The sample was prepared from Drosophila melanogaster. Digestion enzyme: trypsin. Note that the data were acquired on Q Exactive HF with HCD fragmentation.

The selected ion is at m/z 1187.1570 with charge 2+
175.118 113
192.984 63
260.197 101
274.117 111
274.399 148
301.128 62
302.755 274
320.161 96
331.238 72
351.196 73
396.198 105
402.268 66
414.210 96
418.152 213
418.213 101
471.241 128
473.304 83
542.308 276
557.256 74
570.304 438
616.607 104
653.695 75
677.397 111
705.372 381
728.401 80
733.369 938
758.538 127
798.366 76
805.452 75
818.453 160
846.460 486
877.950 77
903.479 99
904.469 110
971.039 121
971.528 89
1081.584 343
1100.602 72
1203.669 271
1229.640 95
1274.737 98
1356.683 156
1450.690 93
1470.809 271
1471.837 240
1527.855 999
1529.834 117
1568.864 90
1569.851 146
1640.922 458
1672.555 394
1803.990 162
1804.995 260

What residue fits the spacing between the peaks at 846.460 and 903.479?
Difference 57.019, in line with glycine (G) (residue mass 57.021).

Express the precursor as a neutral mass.
2372.299 Da, the result of (m/z minus 1.00728) times 2.

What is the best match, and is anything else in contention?
1. VYGLHYIGPVAGEVIQGFAAALK [99%]

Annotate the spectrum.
{"y2": 260.197, "int HY": 301.128, "b3": 320.161, "y3": 331.238, "y4": 402.268, "int LHY": 414.210, "y5": 473.304, "a5": 542.308, "b5": 570.304, "y7": 677.397, "a6": 705.372, "b6": 733.369, "y8": 805.452, "a7": 818.453, "b7": 846.460, "b8": 903.479, "y19++": 971.039, "b10-H2O": 1081.584, "y12": 1203.669, "b13": 1356.683, "y15": 1470.809, "y16": 1527.855, "b15": 1568.864, "y17": 1640.922, "y18": 1803.990, "y18 isotope": 1804.995}